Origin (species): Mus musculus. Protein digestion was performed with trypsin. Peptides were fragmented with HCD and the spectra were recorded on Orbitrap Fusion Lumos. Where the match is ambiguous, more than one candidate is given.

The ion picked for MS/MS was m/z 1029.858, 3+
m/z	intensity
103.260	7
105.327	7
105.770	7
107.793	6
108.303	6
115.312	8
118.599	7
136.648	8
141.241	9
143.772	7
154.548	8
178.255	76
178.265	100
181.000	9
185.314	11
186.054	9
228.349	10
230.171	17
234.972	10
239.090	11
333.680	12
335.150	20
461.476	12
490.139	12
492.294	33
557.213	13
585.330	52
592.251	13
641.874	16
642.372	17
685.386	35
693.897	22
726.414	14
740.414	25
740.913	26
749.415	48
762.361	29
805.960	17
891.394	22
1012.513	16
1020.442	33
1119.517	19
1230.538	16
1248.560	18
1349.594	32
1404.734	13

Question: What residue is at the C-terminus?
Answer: R, arginine.

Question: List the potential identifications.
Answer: [TMTpro]-K[TMTpro]MDADLSQLQTEVEEAVQEC[Carbamidomethyl]R
Certainty: 99%

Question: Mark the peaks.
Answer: 335.150: y2, 592.251: y4, 762.361: y6, 891.394: y7, 1020.442: y8, 1119.517: y9, 1248.560: y10, 1349.594: y11, 492.294: b3 2+, 585.330: b5 2+, 641.874: b6 2+, 685.386: b7 2+, 749.415: b8 2+, 805.960: b9 2+, 1230.538: y10-H2O, 740.414: b8-H2O 2+, 740.913: b8-NH3 2+, 642.372: b6 2+ isotope

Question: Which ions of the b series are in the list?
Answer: b3, b5, b6, b7, b8 and b9.

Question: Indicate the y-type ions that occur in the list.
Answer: y2, y4, y6, y7, y8, y9, y10 and y11.

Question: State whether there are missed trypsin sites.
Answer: The enzyme failed to cut after K1, giving a count of 1.

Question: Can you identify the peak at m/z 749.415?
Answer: The peak at m/z 749.415 belongs to b8 2+, i.e. the first 8 residues (KMDADLSQ), charge 2+.